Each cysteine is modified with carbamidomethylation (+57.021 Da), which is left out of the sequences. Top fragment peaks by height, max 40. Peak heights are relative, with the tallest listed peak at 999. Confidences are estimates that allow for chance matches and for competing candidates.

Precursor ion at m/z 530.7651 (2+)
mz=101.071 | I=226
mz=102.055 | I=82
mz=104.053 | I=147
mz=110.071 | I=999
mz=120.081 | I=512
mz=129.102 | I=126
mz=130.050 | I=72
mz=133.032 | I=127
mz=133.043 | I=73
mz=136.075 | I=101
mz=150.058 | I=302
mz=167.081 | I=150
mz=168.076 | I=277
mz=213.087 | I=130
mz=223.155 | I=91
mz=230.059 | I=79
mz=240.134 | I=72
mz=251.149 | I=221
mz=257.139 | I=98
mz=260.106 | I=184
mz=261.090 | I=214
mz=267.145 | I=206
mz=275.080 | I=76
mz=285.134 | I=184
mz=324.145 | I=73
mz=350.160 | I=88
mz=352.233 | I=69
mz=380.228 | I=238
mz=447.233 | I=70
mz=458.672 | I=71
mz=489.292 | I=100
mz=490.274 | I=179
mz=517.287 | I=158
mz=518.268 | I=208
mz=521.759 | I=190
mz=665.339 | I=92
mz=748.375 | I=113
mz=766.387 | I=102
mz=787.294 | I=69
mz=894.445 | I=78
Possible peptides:
#1 QGVLHFTQM (prob. 0.60)
Measured neutral mass: 1059.516 Da
Peak annotations: 110.071: imm. H, 120.081: imm. F, 150.058: y1, 168.076: b2-18, 380.228: b4-18, 101.071: a1, 251.149: int. LH, 261.090: y2-17, 518.268: b5-17, 267.145: b3-18, 521.759: parent-18^2, 260.106: y2-18, 285.134: int. HF, 517.287: b5-18, 104.053: imm. M, 766.387: b7-17, 257.139: int. HF-28, 665.339: b6-17, 223.155: int. LH-28, 894.445: b8-17, 447.233: b8-18^2

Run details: Species: Brugia malayi. Experimental condition: material: microfilariae; time: microfilariae; treatment: PNGase F deglycosylation in 18O water; extract: total tryptic peptides (no enrichment). The protease here was trypsin. MS/MS on Q Exactive, fragmentation by HCD.